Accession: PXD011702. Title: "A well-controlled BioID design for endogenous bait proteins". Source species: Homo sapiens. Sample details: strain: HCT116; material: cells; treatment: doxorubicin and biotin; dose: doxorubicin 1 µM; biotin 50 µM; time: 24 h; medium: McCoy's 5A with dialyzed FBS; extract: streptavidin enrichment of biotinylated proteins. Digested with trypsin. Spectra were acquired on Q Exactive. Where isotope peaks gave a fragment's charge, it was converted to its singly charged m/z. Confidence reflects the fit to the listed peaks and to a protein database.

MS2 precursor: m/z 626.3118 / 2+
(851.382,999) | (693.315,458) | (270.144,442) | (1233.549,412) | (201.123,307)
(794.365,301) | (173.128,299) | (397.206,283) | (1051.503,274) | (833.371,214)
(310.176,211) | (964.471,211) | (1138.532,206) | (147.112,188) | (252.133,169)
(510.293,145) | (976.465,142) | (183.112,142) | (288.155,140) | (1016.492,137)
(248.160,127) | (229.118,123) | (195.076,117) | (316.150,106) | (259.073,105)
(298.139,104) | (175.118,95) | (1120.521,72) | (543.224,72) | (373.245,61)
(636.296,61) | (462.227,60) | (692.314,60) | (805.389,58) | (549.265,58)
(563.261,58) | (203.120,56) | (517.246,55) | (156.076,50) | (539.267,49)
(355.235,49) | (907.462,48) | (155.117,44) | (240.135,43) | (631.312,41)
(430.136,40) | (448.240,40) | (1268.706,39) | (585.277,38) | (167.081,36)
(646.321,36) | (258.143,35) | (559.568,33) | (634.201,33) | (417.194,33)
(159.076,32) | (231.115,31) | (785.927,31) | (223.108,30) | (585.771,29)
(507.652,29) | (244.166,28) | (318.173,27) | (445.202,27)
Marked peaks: 851.382 [y10], 693.315 [y8], 270.144 [b3-H2O], 201.123 [b2], 794.365 [y9], 173.128 [a2], 1051.503 [y12], 833.371 [y10-H2O], 964.471 [y11], 1138.532 [y13], 147.112 [y1], 183.112 [b2-H2O], 288.155 [b3], 1120.521 [y13-H2O], 636.296 [y7], 462.227 [y5], 549.265 [y6], 517.246 [y12-H2O++], 240.135 [SLG-H2O internal], 258.143 [SLG internal], 417.194 [y10-H2O++], 159.076 [GT internal], 318.173 [y3], 445.202 [y5-NH3]
First choice: LSSLGTGSSSGNGK
Match confidence: very strong, 99%
Elemental formula: C49H86N16O22 | Theoretical neutral mass: 1250.6103 Da | Precursor mass error: -1.0 ppm | Share of listed intensity explained: 58% | Protein match: E2F-associated phosphoprotein (EAPP, Q56P03) | Precursor neutral mass: 1250.609 Da